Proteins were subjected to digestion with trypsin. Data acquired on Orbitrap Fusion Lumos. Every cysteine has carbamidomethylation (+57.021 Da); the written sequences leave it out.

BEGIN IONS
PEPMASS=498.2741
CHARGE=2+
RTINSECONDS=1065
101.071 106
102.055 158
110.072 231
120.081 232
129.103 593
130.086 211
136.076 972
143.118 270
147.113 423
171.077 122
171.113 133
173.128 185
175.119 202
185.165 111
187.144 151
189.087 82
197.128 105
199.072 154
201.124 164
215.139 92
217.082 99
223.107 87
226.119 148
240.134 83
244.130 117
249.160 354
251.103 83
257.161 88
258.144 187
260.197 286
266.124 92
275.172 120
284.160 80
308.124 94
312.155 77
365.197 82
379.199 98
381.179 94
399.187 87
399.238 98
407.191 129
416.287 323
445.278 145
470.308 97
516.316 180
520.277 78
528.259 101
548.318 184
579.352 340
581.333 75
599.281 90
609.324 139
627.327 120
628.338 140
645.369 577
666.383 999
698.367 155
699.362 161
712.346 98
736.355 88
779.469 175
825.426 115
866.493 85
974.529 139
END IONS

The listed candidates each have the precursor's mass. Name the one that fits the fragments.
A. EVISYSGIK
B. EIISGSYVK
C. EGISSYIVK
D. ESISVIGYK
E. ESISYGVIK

Candidate E. Matched b and y ions per candidate: 5 for A, 2 for B, 2 for C, 6 for D and 9 for E.

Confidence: 0.99
Ions assigned: 147.113 = y1; 260.197 = y2; 416.287 = y4; 579.352 = y5; 666.383 = y6; 779.469 = y7; 866.493 = y8; 217.082 = b2; 736.355 = b7; 129.103 = y1-18; 130.086 = y1-17; 199.072 = b2-18; 312.155 = b3-18; 399.187 = b4-18; 102.055 = a1; 189.087 = a2; 308.124 = int. SYG; 407.191 = int. SYGV; 136.076 = imm. Y
Apparently also in the isolation window: AGHVYVAM[+15.9949]PPLYR [z=3] - 175.119 = y1; 266.124 = b3; 365.197 = b4; 528.259 = b5; 548.318 = y4; 627.327 = b6; 645.369 = y5; 698.367 = b7